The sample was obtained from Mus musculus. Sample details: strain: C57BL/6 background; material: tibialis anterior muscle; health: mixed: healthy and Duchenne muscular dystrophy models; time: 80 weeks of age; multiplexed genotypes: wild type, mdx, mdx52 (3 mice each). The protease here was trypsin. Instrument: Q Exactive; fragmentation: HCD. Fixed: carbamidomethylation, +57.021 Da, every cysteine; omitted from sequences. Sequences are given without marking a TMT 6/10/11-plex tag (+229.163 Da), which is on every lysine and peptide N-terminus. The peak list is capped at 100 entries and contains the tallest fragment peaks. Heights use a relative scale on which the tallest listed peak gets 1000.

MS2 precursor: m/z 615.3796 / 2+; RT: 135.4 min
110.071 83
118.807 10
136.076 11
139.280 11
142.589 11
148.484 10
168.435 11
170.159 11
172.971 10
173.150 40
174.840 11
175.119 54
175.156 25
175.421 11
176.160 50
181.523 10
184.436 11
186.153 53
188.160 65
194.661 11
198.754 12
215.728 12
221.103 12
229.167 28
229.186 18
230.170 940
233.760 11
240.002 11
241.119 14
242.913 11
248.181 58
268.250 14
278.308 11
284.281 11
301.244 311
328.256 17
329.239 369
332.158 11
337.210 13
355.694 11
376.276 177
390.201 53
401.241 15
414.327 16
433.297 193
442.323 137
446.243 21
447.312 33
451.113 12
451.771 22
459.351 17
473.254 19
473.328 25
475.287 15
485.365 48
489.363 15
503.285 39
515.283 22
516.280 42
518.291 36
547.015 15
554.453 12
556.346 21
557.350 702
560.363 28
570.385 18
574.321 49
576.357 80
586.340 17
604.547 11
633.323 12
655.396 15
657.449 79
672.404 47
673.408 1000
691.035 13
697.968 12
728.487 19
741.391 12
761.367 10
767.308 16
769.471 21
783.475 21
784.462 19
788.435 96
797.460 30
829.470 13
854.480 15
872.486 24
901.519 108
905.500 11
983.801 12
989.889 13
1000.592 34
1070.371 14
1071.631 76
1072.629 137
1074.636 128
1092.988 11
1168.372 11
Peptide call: VLDPE[Methyl]GK
Confidence: fairly high
PTMs: methylation on E5; Monoisotopic mass: 1228.7433 Da; Explained intensity: 67%; Bond coverage: 6 of 6; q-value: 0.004; Measured neutral mass: 1228.745 Da; Stretches of unproven order: none
Peak assignments: whole tag (230.170), int(PE[Methyl]) (241.119), a(1) (301.244), b(1) (329.239), y(4)(2+) (337.210), y(1) (376.276), a(2) (414.327), y(2) (433.297), b(2) (442.323), b(3) (557.350), y(3) (576.357), y(4)-H2O (655.396), y(4) (673.408), a(5) (769.471), y(5) (788.435), b(5) (797.460), b(6) (854.480), y(6) (901.519)